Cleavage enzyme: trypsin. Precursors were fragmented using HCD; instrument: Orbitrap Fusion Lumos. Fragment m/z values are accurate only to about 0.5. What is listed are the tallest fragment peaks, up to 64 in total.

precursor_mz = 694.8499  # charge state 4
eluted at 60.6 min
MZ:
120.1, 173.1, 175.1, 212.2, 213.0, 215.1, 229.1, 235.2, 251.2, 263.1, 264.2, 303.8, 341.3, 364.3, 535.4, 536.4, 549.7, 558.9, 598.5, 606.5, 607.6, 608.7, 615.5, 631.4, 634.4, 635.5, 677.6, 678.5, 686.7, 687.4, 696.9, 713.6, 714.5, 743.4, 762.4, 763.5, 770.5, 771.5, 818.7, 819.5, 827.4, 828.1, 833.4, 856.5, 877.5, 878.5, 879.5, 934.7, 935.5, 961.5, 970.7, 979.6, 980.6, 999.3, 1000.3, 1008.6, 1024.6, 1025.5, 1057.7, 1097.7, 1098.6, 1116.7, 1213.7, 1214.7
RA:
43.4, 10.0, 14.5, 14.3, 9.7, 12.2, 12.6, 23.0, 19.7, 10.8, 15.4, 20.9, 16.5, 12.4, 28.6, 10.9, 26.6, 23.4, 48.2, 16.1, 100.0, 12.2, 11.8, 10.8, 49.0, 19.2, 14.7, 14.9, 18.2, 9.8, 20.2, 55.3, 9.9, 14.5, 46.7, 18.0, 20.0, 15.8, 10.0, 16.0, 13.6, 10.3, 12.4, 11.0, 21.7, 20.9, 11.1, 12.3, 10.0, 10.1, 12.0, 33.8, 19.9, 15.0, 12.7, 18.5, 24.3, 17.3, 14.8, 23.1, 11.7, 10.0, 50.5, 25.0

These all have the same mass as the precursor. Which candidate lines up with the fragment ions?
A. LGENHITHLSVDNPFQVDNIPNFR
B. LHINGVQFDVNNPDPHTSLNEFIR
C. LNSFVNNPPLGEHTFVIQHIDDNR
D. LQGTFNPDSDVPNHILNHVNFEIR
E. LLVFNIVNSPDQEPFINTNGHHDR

The answer is LHINGVQFDVNNPDPHTSLNEFIR, option B. The b and y ion matches total 5 for A, 19 for B, 3 for C, 8 for D and 3 for E.

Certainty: 99%
What each peak is: 120.1 is immonium F, 175.1 is y1, 251.2 is b2, 364.3 is b3, 535.4 is b5, 536.4 is b5 M+1, 558.9 is y9^2, 607.6 is y10^2, 634.4 is b6, 635.5 is b6 M+1, 678.5 is y5, 713.6 is y12^2, 762.4 is b7, 763.5 is b7 M+1, 770.5 is y13^2, 827.4 is y14^2, 878.5 is y7, 879.5 is y7 M+1, 934.7 is y16^2, 961.5 is y8-H2O, 979.6 is y8, 980.6 is y8 M+1, 1024.6 is b9, 1025.5 is b9 M+1, 1116.7 is y9, 1213.7 is y10, 1214.7 is y10 M+1